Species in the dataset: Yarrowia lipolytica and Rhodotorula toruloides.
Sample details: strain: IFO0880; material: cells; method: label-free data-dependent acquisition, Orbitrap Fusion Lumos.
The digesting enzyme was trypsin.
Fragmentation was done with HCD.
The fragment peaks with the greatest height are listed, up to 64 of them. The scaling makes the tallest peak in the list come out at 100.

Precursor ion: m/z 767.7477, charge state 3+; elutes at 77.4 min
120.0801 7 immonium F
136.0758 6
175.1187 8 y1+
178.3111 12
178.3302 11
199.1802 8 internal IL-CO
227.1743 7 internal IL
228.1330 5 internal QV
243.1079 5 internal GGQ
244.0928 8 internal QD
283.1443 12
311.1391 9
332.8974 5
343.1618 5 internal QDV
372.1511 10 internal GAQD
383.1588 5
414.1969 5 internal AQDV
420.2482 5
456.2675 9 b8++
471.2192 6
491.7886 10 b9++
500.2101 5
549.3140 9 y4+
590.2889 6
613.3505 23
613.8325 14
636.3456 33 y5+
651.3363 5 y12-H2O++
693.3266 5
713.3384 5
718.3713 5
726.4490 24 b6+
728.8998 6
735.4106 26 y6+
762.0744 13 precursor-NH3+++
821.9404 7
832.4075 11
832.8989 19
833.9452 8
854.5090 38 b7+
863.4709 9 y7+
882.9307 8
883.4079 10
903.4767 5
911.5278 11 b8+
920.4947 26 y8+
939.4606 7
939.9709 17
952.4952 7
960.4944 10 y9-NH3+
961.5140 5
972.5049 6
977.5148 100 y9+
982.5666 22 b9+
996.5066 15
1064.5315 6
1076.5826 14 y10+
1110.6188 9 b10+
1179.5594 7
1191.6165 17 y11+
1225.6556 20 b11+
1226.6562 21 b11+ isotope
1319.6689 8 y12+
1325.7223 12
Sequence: LRTEILQGAQDVGGQVSNFLR
Match probability: 0.99
Alternatives: none close
Mods: none; Molecular formula: C99H165N31O32; Precursor error: -1.1 ppm; Bonds covered: 13 of 20; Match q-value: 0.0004